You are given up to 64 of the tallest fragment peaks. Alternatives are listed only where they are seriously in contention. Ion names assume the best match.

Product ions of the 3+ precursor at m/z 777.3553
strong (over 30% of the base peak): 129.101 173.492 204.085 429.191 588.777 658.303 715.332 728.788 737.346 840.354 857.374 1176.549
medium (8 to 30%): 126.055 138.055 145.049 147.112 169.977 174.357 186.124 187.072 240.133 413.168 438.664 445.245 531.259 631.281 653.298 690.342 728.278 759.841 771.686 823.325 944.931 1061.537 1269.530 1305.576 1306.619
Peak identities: 129.101: y1-H2O; 147.112: y1; 186.124: int. GK; 187.072: b2; 413.168: int. PAEN[Deamidated]; 429.191: b9++; 445.245: y8++; 531.259: y10++; 588.777: y11++; 653.298: y12++; 690.342: y6; 715.332: y21+++; 737.346: y14++; 771.686: p-NH3+++; 840.354: b9-NH3; 857.374: b9; 1061.537: y10; 1176.549: y11; 1269.530: b13; 1305.576: y12
Top candidate: ADAGKDANNPAEN[Deamidated]GDAKTDQAQK - 90%
Elemental formula: C92H148N30O41; Share of listed intensity explained: 55%; Bonds covered: 8 of 22; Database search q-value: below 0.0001; Protein: Non-histone chromosomal protein HMG-17 (Hmgn2, P09602); Organism: Mus musculus; Order taken from the database: A1-D2, A3-N9, P10-A11, G14-D15, A16-K17, T18-Q22

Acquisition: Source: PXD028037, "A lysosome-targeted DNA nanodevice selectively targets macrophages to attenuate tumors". Species of origin: Mus musculus. Proteins were proteolysed with trypsin. MS2 spectra: HCD, acquired on Orbitrap Fusion Lumos.